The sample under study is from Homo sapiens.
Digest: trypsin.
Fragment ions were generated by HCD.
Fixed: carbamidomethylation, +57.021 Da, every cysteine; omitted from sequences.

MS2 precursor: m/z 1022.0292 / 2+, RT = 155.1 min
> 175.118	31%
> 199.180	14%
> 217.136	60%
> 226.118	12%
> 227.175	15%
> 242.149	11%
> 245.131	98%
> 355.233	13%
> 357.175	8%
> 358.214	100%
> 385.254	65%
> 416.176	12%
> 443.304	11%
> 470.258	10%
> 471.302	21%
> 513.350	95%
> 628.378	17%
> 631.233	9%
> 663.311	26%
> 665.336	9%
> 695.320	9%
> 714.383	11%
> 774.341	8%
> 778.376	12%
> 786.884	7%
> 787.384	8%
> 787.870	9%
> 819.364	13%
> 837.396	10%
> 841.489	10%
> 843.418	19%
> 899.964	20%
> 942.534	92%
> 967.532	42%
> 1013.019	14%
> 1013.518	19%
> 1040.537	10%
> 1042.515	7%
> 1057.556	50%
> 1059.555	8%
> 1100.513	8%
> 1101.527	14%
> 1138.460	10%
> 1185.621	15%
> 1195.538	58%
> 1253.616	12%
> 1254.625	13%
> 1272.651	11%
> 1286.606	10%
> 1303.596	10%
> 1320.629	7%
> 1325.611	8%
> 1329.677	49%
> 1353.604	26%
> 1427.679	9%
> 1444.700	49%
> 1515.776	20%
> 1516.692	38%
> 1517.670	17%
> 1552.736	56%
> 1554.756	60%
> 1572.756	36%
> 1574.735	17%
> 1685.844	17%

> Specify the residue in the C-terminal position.
It is arginine (R).

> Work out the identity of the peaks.
y1 at 175.118 | y3 at 385.254 | y4 at 513.350 | y5 at 628.378 | y7 at 841.489 | y8 at 942.534 | y9 at 1057.556 | y10 at 1185.621 | y11 at 1272.651 | y12 at 1329.677 | y12++ at 665.336 | y13 at 1444.700 | y14 at 1572.756 | y14++ at 786.884 | y15 at 1685.844 | y15++ at 843.418 | y16++ at 899.964 | b2 at 245.131 | b3 at 358.214 | b4 at 471.302 | b6 at 714.383 | b10 at 1101.527 | y9-NH3 at 1040.537 | y13-NH3 at 1427.679 | y14-H2O at 1554.756 | y14-NH3++ at 778.376 | a2 at 217.136 | a4 at 443.304 | prec-H2O++ at 1013.019 | prec-NH3++ at 1013.518 | int(IL-CO) at 199.180 | int(IL) at 227.175 | int(IQ) at 242.149 | int(LIQ) at 355.233 | int(IQD) at 357.175 | int(LIQD) at 470.258 | y14++ isotope at 787.384

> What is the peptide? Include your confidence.
MILIQDGSQN[Deamidated]TNVDKPLR
Estimated confidence: almost certain

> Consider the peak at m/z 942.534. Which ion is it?
The peak at m/z 942.534 is assigned to y8, which represents the last 8 residues (TNVDKPLR), charge 1+.